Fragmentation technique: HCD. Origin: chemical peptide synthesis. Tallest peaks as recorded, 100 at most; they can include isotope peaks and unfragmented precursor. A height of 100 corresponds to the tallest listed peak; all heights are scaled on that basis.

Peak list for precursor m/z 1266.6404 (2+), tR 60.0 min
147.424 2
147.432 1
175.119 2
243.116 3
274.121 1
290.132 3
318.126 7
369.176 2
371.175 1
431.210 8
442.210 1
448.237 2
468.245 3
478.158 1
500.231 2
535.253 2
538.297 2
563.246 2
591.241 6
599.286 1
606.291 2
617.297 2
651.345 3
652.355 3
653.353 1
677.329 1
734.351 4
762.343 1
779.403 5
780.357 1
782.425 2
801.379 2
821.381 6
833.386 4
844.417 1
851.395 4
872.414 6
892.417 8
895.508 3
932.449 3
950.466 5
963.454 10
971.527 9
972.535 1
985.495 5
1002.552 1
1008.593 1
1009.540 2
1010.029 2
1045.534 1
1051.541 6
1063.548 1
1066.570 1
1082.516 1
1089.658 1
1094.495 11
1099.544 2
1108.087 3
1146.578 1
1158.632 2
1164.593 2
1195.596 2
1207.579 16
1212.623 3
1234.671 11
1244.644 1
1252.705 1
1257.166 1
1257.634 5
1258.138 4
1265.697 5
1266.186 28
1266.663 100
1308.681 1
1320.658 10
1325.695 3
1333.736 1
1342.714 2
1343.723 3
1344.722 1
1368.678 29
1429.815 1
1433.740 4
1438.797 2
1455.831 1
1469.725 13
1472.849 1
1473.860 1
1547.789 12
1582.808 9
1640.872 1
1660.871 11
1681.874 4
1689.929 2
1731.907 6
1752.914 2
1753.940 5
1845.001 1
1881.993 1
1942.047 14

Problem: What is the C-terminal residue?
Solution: It is lysine (K).

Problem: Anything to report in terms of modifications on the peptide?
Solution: Yes. Reportable: carbamidomethylation on C4 and carbamidomethylation on C20.

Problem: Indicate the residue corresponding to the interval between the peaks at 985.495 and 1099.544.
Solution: The observed gap, 114.049, agrees with the residue mass of asparagine (N), 114.043.

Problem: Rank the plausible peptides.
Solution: MWLC(+57.02)PLALNLILMAASGAAC(+57.02)EVK (secure, 99%)

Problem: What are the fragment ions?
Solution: 274.121 is int LC(+57.02) | 290.132 is a2 | 318.126 is b2 | 371.175 is int LC(+57.02)P | 431.210 is b3 | 442.210 is int C(+57.02)PLA | 535.253 is y4 | 563.246 is a4 | 591.241 is b4 | 606.291 is y5 | 677.329 is y6 | 734.351 is y7 | 801.379 is b6 | 821.381 is y8 | 844.417 is a7 | 872.414 is b7 | 892.417 is y9 | 963.454 is y10 | 971.527 is y19^2 | 985.495 is b8 | 1051.541 is y20^2 | 1082.516 is b9-NH3 | 1094.495 is y11 | 1099.544 is b9 | 1108.087 is y21^2 | 1195.596 is b10-NH3 | 1207.579 is y12 | 1212.623 is b10 | 1257.634 is p-H2O^2 | 1258.138 is p-H2O^2 13C | 1308.681 is b11-NH3 | 1320.658 is y13 | 1433.740 is y14 | 1438.797 is b12 | 1547.789 is y15 | 1640.872 is b14 | 1660.871 is y16 | 1731.907 is y17 | 1845.001 is y18 | 1942.047 is y19

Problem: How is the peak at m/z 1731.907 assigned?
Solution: mz=1731.907; ion=y17; description=the last 17 residues (ALNLILMAASGAACEVK), charge 1+